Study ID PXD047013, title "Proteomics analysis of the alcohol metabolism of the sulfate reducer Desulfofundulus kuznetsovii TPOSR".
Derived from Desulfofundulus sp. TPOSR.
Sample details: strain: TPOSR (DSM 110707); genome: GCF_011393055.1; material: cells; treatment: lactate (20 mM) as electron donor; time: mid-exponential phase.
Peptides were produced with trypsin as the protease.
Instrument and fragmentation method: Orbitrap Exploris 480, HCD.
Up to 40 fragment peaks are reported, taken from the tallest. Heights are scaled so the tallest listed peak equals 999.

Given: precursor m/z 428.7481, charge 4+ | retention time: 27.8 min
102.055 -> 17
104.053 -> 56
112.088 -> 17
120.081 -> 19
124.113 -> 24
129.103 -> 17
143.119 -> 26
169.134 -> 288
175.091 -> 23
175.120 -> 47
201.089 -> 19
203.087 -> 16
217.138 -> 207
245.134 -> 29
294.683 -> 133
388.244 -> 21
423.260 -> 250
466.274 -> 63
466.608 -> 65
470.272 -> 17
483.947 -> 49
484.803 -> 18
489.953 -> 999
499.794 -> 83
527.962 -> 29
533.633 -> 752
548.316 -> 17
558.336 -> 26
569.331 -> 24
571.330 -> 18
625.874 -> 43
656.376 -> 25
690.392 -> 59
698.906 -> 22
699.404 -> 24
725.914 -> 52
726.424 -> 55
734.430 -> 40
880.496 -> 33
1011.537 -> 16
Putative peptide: LMAELRPLAESLGRR (secure, 99%)
Calculated monoisotopic mass: 1710.9563 Da | Intensity explained: 83% | Cleavages seen: 8 of 14 | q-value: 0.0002 | Protein: 3-deoxy-D-arabinoheptulosonate-7-phosphate synthase (SAMN02745219_02015, A0A1M6HH68) | Residues: 257-271
Assignments: {"175.120": "y(1)", "388.244": "y(3)", "294.683": "y(5)++", "499.794": "y(9)++", "423.260": "y(11)+++", "698.906": "y(12)++", "466.274": "y(12)+++", "734.430": "y(13)++", "489.953": "y(13)+++", "533.633": "y(14)+++", "245.134": "b(2)", "571.330": "y(5)-NH3", "569.331": "y(10)-NH3++", "625.874": "y(11)-NH3++", "690.392": "y(12)-NH3++", "725.914": "y(13)-NH3++", "217.138": "a(2)", "175.091": "int(MA-CO)", "201.089": "int(AE)", "203.087": "int(MA)", "470.272": "int(AELR)", "102.055": "immonium E", "104.053": "immonium M", "112.088": "immonium R-NH3", "466.608": "y(12)+++ M+1", "699.404": "y(12)++ M+1"}